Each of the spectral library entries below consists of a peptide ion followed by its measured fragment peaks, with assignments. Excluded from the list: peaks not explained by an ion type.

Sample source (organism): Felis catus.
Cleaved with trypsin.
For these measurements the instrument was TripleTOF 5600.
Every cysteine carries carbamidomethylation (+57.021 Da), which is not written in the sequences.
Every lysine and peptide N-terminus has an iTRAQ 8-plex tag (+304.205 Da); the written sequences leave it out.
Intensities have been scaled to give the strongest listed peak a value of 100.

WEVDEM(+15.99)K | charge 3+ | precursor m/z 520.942
- 102.055 12 = immonium E
- 159.090 23 = immonium W
- 305.213 35 = whole tag
- 451.317 100 = y1
- 463.288 28 = a1
- 491.283 45 = b1
- 592.331 20 = a2
- 598.356 13 = y2
- 620.329 66 = b2
- 691.401 9 = a3
- 834.443 26 = b4
- 963.471 14 = b5
Match probability: 0.99

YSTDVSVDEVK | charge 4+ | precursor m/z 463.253
- 136.076 49 = immonium Y
- 305.208 24 = whole tag
- 440.272 20 = a1
- 451.315 100 = y1
- 468.275 64 = b1
- 537.290 12 = b2-H2O
- 550.380 21 = y2
- 555.300 15 = b2
- 638.339 12 = b3-H2O
- 679.433 8 = y3
- 753.381 15 = b4-H2O
- 771.391 51 = b4
- 870.446 10 = b5
- 939.450 11 = b6-H2O
Match probability: 0.99

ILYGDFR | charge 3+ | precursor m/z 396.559
- 112.087 5 = immonium R-NH3
- 136.076 83 = immonium Y
- 158.092 15 = y1-NH3
- 175.119 34 = y1
- 305.161 22 = y2-NH3
- 322.189 100 = y2
- 336.120 9 = int YGD
- 390.294 9 = a1
- 418.290 43 = b1
- 420.185 3 = y3-NH3
- 437.218 2 = y3
- 477.203 3 = y4-NH3
- 494.236 16 = y4
- 657.294 15 = y5
- 770.372 2 = y6
Match probability: 0.99

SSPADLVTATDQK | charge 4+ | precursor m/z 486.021
- 101.072 5 = immonium Q
- 284.125 56 = int PAD
- 305.212 19 = whole tag
- 392.244 29 = b1
- 451.282 19 = a2
- 451.315 53 = y1
- 461.262 58 = b2-H2O
- 479.276 65 = b2
- 562.355 28 = y2-NH3
- 579.384 8 = y2
- 694.403 12 = y3
- 744.383 6 = b5-H2O
- 762.394 100 = b5
- 795.446 7 = y4
- 875.479 12 = b6
Match probability: 0.99

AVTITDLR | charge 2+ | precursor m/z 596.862
- 158.095 8 = y1-NH3
- 175.117 28 = y1
- 271.179 10 = y2-NH3
- 288.204 100 = y2
- 376.247 46 = b1
- 475.316 14 = b2
- 558.360 7 = b3-H2O
- 576.370 10 = b3
- 718.411 13 = y6
- 772.483 9 = b5-H2O
- 817.482 16 = y7
- 905.514 31 = b6
Match probability: 0.99

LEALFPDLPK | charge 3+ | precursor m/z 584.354
- 274.688 15 = y2++
- 451.314 71 = y1
- 519.341 14 = a2
- 547.334 100 = b2
- 548.370 79 = y2
- 590.379 26 = a3
- 618.378 99 = b3
- 661.455 10 = y3
- 731.468 68 = b4
- 878.529 31 = b5
Match probability: 0.99